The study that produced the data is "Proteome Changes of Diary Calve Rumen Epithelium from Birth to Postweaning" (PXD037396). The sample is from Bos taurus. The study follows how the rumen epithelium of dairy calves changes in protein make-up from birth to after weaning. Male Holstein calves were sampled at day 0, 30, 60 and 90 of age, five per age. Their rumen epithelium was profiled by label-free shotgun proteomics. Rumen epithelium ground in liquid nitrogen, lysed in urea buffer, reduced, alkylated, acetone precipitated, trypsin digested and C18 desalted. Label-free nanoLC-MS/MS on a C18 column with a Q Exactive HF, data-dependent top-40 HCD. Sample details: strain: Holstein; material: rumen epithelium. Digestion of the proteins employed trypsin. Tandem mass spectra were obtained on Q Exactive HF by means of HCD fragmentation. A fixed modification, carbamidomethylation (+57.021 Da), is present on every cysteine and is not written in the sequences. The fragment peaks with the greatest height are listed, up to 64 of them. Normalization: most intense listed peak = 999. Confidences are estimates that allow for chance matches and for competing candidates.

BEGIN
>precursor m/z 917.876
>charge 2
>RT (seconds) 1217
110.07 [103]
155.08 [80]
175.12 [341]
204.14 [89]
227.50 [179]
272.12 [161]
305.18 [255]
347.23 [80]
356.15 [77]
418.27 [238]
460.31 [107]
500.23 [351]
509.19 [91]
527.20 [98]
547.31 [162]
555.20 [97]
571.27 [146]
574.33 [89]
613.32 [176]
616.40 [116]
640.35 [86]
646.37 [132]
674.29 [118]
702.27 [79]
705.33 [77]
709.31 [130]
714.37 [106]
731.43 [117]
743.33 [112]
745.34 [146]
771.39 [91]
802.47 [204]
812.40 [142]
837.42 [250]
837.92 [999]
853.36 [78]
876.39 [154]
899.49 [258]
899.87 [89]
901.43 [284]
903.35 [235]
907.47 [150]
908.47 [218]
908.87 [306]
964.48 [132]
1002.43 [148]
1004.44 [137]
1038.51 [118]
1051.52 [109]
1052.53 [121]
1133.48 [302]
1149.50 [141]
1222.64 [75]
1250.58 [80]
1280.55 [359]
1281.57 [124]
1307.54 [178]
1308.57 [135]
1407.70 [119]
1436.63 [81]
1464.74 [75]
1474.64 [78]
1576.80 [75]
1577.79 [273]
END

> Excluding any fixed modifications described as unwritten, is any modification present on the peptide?
No.

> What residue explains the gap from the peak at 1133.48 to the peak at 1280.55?
The residue matching the gap of 147.07 is phenylalanine (F), residue mass 147.07.

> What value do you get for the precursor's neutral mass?
(m/z − 1.00728) × 2 = 1833.737 Da.

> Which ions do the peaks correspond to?
y1 +R = 175.12 | y7 = 745.34 | y8 +M = 876.39 | y9 +Q = 1004.44 | y10 +E = 1133.48 | y11 +F = 1280.55 | y12^2 +H = 709.31 | y13 +G = 1474.64 | y15^2 +CA = 853.36 | b5 = 555.20 | b6 +F = 702.27 | precursor-H2O^2 = 908.87 | imm. H = 110.07

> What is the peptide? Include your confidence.
ECAGHFEQMASGSMHR, 99%

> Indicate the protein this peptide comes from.
Sulfhydryl oxidase (QSOX1, F1MM32), residues 452 to 467.

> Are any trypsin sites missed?
None present.